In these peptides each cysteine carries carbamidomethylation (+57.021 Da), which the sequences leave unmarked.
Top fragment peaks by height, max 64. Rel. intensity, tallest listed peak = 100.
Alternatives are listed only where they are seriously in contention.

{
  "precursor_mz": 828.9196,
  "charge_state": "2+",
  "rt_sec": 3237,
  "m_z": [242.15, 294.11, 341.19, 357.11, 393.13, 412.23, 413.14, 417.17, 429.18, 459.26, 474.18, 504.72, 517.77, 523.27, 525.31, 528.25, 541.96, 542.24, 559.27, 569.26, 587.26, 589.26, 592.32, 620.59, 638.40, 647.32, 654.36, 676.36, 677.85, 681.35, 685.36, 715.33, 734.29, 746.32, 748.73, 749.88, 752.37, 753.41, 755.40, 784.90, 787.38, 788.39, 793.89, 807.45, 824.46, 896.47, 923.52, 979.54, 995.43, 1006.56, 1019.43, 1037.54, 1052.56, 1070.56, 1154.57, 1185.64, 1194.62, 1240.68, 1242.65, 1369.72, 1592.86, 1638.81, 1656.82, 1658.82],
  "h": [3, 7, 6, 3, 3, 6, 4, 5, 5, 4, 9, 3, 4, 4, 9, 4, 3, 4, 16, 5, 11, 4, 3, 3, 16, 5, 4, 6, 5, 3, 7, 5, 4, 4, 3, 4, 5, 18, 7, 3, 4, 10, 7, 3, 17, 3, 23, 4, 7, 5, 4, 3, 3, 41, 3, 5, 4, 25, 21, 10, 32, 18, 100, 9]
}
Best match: ASEEGIM(ox)VADIIAGHK
Confidence: confident
PTMs: oxidation on M7
Elemental formula: C70H117N19O25S
Error: +3.5 ppm
Share of listed intensity explained: 58%
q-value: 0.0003
Measured neutral mass: 1655.825 Da
Assigned peaks:
internal-IAG 242.15
y3+ 341.19
y4+ 412.23
b4+ 417.17
b5+ 474.18
y5+ 525.31
b6-H2O+ 569.26
b6+ 587.26
y11++ 592.32
y6+ 638.40
y13-H2O++ 676.36
y13++ 685.36
b7+ 734.29
y14++ 749.88
y7+ 753.41
y15-NH3++ 784.90
y8+ 824.46
y9+ 923.52
y10-CH4SO+ 1006.56
b10+ 1019.43
y10-H2O+ 1052.56
y10+ 1070.56
y12+ 1240.68
y13+ 1369.72
parent+ 1656.82

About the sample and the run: Cleaved with trypsin. The instrument used was timsTOF Pro.